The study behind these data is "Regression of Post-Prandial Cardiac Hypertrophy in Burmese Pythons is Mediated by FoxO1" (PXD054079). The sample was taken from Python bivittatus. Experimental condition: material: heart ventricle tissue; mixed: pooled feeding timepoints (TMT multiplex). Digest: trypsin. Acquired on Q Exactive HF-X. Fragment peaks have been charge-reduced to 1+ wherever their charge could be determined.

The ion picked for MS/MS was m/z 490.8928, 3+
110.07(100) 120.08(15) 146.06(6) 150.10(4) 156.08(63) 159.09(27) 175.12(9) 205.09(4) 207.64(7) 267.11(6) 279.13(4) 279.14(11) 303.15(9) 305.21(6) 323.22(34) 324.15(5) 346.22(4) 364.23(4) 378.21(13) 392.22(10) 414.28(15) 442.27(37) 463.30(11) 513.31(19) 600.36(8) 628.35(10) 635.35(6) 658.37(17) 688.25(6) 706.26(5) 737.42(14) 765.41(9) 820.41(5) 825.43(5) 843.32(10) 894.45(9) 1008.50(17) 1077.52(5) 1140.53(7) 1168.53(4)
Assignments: y1 at 156.08; y2 at 303.15; y5 at 706.26; y6 at 843.32; b1 at 442.27; b2 at 628.35; b3 at 765.41; b4 at 894.45; b5 at 1008.50; b6 at 1168.53; y5-H2O at 688.25; a1 at 414.28; a2 at 600.36; a3 at 737.42; a6 at 1140.53; internal HE at 267.11; internal WH at 324.15; imm H at 110.07; imm F at 120.08; imm W at 159.09; whole tag at 305.21
Top hit: [TMTpro]-HWHENC[Carbamidomethyl]FH
P(correct): 99%
Elemental formula: C60[13C]7H88N18[15N]2O16S
Calculated mass: 1469.6583 Da
Precursor mass error: -1.2 ppm
Bonds covered: 7 of 7
Taxon: Python bivittatus
Specificity: one end was not made by the enzyme
Order not fixed by the main ion series: none